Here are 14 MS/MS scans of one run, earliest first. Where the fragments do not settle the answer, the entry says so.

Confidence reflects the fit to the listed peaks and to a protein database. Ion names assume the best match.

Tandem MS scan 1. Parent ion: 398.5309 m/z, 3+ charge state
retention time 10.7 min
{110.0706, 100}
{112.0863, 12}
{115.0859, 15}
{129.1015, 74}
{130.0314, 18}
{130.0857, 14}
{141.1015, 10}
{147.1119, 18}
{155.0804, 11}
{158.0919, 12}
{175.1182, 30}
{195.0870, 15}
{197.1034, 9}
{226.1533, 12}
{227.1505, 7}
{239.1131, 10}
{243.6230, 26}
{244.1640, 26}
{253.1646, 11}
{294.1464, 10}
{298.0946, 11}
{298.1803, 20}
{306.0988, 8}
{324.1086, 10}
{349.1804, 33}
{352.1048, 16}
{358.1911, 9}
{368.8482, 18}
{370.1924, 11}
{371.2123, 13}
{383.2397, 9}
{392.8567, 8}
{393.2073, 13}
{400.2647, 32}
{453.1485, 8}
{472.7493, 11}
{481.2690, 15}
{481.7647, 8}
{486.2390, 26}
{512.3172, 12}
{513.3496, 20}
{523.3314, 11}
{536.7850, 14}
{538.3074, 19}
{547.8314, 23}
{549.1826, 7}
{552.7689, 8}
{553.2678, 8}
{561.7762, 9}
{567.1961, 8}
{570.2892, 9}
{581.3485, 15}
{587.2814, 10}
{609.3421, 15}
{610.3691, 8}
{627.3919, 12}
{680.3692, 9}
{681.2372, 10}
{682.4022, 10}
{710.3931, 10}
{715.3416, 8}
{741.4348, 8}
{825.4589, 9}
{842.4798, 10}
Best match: no reliable match
Observed mass: 1192.571 Da

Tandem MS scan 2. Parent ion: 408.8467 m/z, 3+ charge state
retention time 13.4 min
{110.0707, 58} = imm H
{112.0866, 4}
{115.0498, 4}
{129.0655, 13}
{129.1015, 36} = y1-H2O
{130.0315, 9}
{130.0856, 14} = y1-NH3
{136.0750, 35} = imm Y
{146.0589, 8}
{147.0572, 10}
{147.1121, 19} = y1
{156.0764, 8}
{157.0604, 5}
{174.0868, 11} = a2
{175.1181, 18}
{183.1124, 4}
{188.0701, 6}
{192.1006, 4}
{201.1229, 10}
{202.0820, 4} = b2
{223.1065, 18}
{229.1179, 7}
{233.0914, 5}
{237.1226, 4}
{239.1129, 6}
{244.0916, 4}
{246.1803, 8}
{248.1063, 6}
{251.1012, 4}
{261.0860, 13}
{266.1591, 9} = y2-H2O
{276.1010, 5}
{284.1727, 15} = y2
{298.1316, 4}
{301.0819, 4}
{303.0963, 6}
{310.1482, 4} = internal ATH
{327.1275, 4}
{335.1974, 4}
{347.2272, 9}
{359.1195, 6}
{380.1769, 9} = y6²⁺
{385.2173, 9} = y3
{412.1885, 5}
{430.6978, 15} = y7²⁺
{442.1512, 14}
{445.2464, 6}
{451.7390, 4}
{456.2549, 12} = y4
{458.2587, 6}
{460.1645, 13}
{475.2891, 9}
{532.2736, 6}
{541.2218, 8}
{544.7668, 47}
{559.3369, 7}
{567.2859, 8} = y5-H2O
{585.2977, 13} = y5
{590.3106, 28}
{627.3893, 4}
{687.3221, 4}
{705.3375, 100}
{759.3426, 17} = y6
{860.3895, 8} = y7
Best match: NSYTC[+71.0371]EATHK - 90%
Observed mass: 1223.518 Da

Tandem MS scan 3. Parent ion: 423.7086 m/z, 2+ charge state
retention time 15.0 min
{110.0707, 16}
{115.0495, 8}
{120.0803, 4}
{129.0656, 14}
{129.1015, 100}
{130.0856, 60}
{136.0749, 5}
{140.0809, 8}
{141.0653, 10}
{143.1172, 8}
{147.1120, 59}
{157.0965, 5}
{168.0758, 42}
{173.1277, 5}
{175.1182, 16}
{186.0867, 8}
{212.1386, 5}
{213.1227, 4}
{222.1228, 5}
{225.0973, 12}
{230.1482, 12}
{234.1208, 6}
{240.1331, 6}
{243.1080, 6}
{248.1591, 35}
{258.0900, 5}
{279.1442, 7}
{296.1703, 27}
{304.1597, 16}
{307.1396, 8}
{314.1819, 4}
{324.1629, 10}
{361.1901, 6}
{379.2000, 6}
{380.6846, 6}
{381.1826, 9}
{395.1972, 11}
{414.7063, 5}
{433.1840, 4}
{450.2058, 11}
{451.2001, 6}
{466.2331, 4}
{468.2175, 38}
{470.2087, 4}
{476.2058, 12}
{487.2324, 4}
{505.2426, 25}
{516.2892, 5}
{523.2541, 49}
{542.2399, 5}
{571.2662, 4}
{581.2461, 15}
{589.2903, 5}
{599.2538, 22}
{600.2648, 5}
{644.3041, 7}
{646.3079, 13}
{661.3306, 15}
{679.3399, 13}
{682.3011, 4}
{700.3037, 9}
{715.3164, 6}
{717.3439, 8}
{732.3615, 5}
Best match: no peptide assigned
Observed mass: 845.403 Da

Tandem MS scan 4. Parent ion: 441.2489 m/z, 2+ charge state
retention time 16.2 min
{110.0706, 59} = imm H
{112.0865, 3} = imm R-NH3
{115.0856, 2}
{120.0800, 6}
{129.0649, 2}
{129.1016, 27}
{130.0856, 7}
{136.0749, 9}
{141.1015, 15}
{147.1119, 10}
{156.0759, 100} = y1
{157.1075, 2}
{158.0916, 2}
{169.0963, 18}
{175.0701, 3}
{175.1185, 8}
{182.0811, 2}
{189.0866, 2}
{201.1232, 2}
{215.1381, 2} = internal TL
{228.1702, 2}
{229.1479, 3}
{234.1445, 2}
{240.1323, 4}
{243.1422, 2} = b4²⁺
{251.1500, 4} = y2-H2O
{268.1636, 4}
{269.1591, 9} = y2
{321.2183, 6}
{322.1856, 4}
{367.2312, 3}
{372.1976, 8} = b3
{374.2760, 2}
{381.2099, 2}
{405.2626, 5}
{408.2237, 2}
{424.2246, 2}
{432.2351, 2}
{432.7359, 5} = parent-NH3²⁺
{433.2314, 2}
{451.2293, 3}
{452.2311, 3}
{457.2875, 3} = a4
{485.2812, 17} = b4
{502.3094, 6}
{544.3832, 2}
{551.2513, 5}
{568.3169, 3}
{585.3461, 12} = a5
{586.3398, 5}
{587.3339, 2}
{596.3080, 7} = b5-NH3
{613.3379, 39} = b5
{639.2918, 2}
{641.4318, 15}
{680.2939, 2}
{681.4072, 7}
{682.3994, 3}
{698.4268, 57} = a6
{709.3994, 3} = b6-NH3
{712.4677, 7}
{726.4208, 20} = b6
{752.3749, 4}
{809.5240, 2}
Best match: RNTLQLH - 80%
Observed mass: 880.483 Da

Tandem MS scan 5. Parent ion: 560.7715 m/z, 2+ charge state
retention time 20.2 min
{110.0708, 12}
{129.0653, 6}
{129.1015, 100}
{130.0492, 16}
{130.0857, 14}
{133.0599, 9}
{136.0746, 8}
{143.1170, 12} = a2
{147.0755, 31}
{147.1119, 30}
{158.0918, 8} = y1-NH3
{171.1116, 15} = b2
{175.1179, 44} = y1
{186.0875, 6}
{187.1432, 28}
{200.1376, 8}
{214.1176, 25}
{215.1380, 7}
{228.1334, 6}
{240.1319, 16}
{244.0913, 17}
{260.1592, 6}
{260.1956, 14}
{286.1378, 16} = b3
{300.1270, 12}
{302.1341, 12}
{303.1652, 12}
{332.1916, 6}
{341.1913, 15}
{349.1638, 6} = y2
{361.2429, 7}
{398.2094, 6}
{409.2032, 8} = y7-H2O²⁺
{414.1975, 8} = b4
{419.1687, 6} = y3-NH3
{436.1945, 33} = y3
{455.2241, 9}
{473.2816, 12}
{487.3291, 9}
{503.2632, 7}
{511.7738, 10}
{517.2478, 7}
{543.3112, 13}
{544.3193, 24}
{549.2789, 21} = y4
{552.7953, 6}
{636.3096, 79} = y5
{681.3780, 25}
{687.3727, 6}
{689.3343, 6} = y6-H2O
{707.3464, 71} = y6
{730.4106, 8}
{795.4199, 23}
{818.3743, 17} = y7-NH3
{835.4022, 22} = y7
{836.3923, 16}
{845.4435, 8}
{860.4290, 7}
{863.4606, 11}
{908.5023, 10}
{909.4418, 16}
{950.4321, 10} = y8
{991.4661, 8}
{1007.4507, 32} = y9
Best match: LGDQASISC[+71.0371]R - 90%
Observed mass: 1119.528 Da

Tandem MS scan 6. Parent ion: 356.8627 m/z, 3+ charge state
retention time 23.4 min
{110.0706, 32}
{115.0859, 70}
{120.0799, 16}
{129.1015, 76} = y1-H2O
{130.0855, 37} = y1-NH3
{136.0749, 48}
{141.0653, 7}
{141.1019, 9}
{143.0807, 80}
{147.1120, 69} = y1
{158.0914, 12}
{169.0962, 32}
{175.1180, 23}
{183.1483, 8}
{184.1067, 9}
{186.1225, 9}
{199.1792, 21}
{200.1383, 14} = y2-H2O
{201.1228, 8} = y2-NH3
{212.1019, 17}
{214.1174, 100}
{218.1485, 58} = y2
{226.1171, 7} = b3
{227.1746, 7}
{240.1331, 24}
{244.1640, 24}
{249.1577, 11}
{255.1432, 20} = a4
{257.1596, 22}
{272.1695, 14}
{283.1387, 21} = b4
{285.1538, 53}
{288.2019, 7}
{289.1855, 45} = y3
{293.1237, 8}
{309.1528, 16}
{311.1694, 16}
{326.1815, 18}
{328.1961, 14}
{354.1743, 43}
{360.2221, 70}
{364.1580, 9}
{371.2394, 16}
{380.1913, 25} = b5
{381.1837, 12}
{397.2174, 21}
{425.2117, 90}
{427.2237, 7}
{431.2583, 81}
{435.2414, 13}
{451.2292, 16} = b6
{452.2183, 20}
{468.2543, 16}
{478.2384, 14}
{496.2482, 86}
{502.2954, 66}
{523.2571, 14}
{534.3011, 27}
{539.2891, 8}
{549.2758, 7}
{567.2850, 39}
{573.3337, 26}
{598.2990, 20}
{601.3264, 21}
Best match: GPAGPAAQQAAK with an M+2 precursor - 90%
Observed mass: 1067.566 Da (M+2 peak)

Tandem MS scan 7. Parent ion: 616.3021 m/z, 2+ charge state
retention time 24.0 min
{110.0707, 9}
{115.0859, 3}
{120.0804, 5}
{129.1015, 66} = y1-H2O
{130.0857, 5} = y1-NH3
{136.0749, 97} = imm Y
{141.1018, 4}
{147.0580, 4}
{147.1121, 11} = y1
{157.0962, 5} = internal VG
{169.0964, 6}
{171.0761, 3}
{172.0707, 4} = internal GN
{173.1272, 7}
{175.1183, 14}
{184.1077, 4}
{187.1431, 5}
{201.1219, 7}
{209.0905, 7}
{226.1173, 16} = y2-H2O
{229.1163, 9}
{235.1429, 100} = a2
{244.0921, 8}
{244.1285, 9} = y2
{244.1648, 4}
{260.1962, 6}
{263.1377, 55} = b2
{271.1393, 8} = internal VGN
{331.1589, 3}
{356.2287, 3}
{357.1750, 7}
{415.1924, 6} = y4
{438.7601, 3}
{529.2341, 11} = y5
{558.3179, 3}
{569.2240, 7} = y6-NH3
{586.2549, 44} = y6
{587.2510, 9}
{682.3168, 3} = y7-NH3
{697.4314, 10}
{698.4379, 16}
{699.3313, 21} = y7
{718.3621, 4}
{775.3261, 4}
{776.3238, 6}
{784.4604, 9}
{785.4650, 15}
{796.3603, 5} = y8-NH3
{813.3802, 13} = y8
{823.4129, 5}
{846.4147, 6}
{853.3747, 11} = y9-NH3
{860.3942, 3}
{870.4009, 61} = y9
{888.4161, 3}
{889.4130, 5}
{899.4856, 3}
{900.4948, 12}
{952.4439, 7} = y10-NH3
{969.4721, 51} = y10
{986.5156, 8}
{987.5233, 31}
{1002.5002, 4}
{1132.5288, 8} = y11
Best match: VYVGNLGNNGN[-17.0265]K - 60% / VYVGNLGNN[-17.0265]GNK - 10%
Observed mass: 1230.590 Da

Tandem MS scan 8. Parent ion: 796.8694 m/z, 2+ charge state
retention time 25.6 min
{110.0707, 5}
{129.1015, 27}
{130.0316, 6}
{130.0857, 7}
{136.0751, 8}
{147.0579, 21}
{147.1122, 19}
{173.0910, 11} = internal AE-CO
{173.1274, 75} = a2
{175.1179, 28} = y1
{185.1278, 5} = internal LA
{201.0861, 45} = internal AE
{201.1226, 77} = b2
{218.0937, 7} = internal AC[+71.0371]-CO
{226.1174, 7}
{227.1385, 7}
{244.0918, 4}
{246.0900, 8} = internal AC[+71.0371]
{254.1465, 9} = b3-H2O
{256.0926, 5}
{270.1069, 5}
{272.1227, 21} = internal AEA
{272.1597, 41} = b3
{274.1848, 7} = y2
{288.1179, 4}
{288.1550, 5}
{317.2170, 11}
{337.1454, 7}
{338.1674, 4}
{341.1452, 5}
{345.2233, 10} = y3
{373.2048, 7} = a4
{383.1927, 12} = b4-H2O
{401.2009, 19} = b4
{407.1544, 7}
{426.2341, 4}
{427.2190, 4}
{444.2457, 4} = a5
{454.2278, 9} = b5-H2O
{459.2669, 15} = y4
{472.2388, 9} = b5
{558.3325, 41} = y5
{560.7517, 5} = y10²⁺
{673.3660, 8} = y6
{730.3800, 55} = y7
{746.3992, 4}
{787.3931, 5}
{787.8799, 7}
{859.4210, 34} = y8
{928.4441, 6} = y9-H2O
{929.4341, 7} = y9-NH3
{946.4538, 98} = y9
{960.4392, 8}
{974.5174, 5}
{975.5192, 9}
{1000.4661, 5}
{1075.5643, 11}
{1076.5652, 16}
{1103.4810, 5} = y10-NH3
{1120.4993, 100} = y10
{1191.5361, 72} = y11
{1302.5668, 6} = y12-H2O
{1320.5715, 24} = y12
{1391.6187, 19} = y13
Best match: SLAEAC[+71.0371]SEGDVNAVR with an M+1 precursor - 90%
Observed mass: 1591.724 Da (M+1 peak)

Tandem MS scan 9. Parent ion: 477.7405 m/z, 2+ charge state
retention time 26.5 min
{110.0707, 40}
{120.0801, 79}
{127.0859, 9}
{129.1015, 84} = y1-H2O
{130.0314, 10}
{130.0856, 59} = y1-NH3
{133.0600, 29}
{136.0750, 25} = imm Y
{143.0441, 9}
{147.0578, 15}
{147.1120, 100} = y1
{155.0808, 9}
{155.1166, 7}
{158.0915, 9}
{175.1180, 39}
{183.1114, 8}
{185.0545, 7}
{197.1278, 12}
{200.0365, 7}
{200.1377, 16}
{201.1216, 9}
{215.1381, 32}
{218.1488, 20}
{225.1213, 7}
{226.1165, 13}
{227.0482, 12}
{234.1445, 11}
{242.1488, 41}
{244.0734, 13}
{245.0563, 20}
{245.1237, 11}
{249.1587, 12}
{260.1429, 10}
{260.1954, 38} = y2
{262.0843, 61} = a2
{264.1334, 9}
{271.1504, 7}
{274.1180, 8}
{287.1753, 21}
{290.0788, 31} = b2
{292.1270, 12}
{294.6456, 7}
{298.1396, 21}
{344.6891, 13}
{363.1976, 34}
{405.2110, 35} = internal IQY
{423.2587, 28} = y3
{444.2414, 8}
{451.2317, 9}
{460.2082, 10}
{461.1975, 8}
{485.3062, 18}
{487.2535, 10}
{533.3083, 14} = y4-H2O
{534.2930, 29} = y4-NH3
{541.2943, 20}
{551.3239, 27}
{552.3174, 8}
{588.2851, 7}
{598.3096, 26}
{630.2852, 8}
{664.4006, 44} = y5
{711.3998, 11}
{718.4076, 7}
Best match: DC[+71.0371]IQYIK with an M+1 precursor - 85%
Observed mass: 953.466 Da (M+1 peak)

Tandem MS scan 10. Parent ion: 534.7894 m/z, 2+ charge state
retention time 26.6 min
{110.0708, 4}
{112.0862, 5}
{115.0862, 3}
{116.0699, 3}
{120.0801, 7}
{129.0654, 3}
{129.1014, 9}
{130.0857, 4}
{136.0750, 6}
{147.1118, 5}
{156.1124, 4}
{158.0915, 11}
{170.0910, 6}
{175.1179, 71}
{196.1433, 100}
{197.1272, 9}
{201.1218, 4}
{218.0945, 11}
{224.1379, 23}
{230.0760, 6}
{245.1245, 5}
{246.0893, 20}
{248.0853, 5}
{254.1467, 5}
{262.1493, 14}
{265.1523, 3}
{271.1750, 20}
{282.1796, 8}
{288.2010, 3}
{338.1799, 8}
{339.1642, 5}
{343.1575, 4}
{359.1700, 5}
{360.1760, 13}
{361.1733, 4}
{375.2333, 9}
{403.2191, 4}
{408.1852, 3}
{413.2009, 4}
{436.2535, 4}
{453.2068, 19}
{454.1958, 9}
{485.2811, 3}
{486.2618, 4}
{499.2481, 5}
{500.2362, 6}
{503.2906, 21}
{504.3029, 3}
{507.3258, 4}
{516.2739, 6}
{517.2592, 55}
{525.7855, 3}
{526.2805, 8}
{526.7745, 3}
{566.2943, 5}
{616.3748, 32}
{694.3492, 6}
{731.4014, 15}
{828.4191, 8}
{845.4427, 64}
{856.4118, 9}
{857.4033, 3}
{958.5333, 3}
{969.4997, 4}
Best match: not identified
Observed mass: 1067.564 Da

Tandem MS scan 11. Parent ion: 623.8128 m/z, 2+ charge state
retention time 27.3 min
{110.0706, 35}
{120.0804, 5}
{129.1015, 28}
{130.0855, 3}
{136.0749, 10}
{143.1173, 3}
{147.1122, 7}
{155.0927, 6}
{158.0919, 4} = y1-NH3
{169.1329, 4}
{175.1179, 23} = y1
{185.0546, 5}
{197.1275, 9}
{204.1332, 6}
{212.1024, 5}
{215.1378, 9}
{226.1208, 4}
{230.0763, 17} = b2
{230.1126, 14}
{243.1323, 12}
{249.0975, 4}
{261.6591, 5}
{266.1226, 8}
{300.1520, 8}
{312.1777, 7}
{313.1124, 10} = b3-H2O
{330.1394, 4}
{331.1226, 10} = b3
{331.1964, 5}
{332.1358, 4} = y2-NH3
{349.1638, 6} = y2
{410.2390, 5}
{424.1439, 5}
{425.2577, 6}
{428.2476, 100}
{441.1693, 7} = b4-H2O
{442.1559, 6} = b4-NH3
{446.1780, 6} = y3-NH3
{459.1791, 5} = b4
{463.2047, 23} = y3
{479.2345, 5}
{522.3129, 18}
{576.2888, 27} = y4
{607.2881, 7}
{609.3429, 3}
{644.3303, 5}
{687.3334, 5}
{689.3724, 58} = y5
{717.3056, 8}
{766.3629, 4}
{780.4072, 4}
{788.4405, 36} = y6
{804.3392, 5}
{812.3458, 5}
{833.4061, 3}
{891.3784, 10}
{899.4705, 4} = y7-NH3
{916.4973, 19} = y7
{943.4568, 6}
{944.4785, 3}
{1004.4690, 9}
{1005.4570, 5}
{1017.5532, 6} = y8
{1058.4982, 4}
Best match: N[+0.9840]NTQVLINC[+71.0371]R - 45% / NN[+0.9840]TQVLINC[+71.0371]R - 45%
Observed mass: 1245.611 Da

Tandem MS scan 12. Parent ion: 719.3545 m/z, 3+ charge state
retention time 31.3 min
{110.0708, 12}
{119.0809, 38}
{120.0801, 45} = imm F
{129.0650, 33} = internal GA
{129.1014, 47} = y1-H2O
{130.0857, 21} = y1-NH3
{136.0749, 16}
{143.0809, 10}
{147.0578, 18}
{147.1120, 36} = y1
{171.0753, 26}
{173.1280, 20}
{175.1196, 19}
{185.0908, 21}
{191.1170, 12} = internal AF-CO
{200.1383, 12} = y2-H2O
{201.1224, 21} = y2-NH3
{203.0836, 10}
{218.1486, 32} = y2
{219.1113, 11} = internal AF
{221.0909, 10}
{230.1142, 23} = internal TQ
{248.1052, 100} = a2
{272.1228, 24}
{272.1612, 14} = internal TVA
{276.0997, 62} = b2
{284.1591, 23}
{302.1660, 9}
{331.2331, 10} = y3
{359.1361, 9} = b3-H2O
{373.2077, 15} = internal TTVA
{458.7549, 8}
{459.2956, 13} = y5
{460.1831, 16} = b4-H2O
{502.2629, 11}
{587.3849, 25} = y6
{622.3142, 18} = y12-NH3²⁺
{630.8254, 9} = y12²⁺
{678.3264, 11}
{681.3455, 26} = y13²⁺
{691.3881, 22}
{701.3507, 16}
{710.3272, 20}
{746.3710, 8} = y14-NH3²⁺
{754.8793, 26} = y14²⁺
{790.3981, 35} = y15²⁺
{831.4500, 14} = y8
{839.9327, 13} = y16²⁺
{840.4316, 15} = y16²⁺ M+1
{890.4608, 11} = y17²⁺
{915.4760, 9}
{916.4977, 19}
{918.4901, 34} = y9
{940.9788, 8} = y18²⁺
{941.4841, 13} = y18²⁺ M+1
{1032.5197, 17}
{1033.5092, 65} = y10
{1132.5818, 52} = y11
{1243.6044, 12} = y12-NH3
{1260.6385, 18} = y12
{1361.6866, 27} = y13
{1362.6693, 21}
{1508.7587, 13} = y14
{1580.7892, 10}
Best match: TC[+71.0371]TTVAFTQVN[+0.9840]SEDKGALAK - 90%
Observed mass: 2155.042 Da

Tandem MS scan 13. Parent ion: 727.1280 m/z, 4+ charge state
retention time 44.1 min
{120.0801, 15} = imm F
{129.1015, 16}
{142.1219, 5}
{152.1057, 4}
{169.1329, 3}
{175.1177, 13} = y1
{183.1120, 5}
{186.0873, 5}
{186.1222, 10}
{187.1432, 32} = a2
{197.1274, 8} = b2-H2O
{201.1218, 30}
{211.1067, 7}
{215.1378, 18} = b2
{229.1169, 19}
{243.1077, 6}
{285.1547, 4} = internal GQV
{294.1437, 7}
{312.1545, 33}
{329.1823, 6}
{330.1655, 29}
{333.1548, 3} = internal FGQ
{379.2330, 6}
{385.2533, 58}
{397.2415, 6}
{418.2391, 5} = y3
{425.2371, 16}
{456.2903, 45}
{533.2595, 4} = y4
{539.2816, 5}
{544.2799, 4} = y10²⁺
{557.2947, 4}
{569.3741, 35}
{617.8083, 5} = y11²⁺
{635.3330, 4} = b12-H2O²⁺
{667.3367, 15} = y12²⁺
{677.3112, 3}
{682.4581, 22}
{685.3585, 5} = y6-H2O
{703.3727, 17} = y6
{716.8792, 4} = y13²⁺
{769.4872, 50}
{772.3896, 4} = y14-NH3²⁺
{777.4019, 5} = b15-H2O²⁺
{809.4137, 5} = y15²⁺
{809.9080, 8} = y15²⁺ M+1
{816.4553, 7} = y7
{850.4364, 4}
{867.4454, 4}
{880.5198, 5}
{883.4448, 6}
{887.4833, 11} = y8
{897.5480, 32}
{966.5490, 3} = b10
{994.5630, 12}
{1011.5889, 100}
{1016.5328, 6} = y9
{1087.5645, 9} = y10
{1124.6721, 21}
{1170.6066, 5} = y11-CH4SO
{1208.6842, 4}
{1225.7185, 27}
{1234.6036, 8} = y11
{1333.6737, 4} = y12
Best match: LTLGKPLGEGC[+71.0371]FGQVVM[+15.9949]AEAIGIDKDR with an M+1 precursor - 90%
Observed mass: 2904.483 Da (M+1 peak)

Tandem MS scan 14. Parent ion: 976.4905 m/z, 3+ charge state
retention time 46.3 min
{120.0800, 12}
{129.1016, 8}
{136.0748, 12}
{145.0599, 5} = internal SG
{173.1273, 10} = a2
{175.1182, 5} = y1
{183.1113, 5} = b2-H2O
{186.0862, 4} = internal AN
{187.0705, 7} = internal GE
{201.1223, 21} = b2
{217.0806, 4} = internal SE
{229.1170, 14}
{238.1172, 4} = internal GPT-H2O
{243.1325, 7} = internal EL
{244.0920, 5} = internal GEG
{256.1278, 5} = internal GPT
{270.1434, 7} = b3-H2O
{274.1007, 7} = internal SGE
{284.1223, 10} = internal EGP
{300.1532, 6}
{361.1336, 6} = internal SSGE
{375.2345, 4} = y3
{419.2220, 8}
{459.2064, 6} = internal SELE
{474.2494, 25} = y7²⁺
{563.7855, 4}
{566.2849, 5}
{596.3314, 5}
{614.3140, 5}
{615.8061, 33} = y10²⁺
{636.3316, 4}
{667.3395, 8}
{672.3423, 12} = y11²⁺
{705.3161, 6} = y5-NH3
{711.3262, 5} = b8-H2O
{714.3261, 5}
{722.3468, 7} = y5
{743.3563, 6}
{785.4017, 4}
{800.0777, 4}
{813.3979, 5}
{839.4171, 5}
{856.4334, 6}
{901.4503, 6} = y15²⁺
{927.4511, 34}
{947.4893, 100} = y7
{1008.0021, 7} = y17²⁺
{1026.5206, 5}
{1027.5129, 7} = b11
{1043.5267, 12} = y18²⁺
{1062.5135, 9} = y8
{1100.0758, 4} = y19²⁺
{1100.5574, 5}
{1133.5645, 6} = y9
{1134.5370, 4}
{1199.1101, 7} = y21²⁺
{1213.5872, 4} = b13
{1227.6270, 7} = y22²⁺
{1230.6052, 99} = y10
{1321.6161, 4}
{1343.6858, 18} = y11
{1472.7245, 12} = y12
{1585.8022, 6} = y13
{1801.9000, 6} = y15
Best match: LSSGEGPTLANVSELELPADPKW[+31.9898]ELSR - 85%
Precursor error: -2.2 ppm
Observed mass: 2926.450 Da

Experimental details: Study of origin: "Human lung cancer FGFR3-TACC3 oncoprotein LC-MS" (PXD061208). Species: Homo sapiens. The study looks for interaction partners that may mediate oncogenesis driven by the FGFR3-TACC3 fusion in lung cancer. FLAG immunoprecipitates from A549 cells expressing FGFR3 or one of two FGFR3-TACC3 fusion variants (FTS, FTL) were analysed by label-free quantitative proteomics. The sample: strain: A549; material: cell lysate immunoprecipitate; extract: anti-FLAG immunoprecipitation. Proteins were proteolysed with trypsin. Setup: Orbitrap Exploris 480, HCD.